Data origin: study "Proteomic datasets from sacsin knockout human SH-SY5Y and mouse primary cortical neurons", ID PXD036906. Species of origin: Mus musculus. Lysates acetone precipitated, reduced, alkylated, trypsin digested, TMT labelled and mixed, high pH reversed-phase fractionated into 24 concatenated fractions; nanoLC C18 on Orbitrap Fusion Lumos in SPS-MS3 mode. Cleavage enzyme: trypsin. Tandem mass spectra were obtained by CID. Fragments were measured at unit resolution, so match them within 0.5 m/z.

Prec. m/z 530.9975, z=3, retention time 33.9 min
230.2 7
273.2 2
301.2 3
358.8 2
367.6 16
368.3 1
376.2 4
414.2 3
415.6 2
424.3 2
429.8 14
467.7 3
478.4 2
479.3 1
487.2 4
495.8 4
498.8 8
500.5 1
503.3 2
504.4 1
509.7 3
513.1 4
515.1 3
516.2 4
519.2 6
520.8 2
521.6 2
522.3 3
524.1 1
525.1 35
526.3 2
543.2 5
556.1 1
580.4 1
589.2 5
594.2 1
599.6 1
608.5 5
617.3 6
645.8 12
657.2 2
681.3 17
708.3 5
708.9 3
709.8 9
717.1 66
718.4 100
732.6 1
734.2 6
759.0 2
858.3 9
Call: [+229.1629]-ALENSNK[+229.1629]K[+229.1629] [99%]
Modified residues: a TMT 6/10/11-plex tag on the N-terminus, a TMT 6/10/11-plex tag on K7 and a TMT 6/10/11-plex tag on K8 | Formula: C61[13C]12H126N15[15N]3O20 | Monoisotopic mass: 1589.9709 Da | Error: -0.2 ppm | Matched intensity: 20% | Cleavages seen: 7 of 7 | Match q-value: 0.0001 | Precursor neutral mass: 1589.971 Da
Ion assignments:
b1	301.2
y2^2	367.6
y1	376.2
b2	414.2
y3^2	424.3
b6^2	429.8
y4^2	467.7
b3	543.2
y6^2	589.2
b7^2	608.5
y7^2	645.8
b6	858.3